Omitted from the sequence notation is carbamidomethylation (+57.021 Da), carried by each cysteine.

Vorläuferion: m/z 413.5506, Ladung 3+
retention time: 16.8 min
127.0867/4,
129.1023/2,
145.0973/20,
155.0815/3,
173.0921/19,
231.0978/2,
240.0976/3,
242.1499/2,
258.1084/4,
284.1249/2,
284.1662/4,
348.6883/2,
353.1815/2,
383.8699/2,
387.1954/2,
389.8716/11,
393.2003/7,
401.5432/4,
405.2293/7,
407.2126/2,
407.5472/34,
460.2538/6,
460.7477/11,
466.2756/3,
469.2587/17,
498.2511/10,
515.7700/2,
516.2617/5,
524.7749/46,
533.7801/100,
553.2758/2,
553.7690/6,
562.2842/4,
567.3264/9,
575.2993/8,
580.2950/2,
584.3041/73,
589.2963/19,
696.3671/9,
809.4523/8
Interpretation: ATEQLETYRK, 99%
Molecular formula: C53H87N15O19 | Mass error: -0.2 ppm | Share of listed intensity explained: 85%
Peak labels: y(8)^2 at 533.78, y(9)^2 at 584.30, y(8)-18^2 at 524.77, prec-18^3 at 407.55, a(2) at 145.10, b(2) at 173.09, y(7)^2 at 469.26, y(7)-17^2 at 460.75, y(9)^3 at 389.87, y(4) at 567.33, y(5) at 696.37, y(9)-18^2 at 575.30, y(6) at 809.45, y(6)^2 at 405.23, y(7)-18^2 at 460.25, int EQ at 258.11, y(4)^2 at 284.17, int EQ-18 at 240.10, b(2)-18 at 155.08, y(3) at 466.28, int QL at 242.15, int TE at 231.10, b(3)-18 at 284.12, y(1)-18 at 129.10, y(5)^2 at 348.69

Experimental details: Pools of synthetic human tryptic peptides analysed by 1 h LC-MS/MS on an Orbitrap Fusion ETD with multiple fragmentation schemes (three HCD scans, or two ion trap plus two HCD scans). Sample conditions: run type: standard. Precursor fragmentation: HCD. Origin: chemical peptide synthesis.